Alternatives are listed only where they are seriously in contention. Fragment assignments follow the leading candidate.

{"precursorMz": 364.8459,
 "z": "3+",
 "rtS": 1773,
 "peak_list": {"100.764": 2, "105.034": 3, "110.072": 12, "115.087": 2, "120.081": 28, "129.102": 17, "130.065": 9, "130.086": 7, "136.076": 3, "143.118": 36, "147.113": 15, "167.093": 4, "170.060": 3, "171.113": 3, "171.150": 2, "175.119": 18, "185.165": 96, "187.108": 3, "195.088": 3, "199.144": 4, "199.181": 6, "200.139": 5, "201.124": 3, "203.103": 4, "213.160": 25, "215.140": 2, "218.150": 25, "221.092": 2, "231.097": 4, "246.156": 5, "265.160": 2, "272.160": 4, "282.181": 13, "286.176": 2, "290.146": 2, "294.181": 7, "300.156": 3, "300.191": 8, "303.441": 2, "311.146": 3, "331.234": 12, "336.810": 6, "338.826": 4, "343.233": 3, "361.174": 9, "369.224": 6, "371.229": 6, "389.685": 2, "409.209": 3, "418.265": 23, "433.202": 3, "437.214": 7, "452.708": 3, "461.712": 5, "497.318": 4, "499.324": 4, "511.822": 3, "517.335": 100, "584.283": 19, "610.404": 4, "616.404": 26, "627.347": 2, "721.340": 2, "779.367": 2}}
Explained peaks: y1 +R 175.119, y2 +D 290.146, y3 +F 437.214, y4 +F 584.283, y5 +H 721.340, y5(2+) 361.174, y6(2+) +G 389.685, y7(2+) +S 433.202, y8(2+) +G 461.712, b2 +GL 171.113, y8-H2O(2+) 452.708, a2 143.118, a3 200.139, immonium H 110.072, immonium F 120.081
Peptide: GLGSGHFFDR 0.99
Chemical formula: C49H69N15O14
Calculated mass: 1091.5148 Da
Explained intensity: 23%
Bonds covered: 8 of 9
Protein: Probable acyl-CoA thioesterase II TesB1 (tesB1, O06135)
Location: 263-272
Measured neutral mass: 1091.516 Da

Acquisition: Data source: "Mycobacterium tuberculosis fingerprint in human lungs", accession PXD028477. The study's record names Homo sapiens and Mycobacterium tuberculosis H37Rv. Recorded for this sample: material: exhaled breath condensate; extract: total protein, trypsin digest. Digested with trypsin. Measured on Q Exactive HF-X.